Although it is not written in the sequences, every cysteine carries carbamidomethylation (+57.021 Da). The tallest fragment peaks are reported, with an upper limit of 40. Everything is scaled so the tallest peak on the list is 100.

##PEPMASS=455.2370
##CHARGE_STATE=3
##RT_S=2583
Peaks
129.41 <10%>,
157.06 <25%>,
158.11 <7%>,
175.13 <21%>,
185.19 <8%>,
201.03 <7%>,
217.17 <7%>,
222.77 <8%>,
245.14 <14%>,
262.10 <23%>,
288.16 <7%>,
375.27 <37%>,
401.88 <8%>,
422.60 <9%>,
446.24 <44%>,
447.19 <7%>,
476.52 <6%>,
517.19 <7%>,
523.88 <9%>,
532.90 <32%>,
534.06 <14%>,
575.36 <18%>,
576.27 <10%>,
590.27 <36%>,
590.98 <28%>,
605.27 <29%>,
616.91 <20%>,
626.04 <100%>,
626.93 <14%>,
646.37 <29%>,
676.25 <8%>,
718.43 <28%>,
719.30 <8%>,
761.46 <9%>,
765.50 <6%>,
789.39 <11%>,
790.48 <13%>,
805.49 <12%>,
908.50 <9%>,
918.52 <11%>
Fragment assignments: {"a2 or y1-H2O": 157.06, "y1": 175.13, "b2": 185.19, "y2-NH3": 245.14, "y2": 262.10, "y5 2+": 288.16, "y3": 375.27, "y4": 446.24, "y4 isotope": 447.19, "y9-H2O 2+": 523.88, "y9 2+": 532.90, "y5": 575.36, "y10 2+": 590.27, "y11-H2O 2+": 616.91, "y11 2+": 626.04, "y6": 646.37, "b6": 718.43, "b6 isotope": 719.30, "y7": 761.46, "b7": 789.39, "y8": 908.50, "b8": 918.52}
Match: LADRFDAEALSR, very high
Modifications: none
Error: -0.0 ppm
Intensity explained: 71%
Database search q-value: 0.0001

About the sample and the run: Species: Methylorubrum extorquens PA1. The sample: strain: PA1; material: bacterial cells. Protease: trypsin. Spectra from Orbitrap Fusion, fragmentation method HCD. Fragment masses are of low resolution, good to about 0.5 m/z.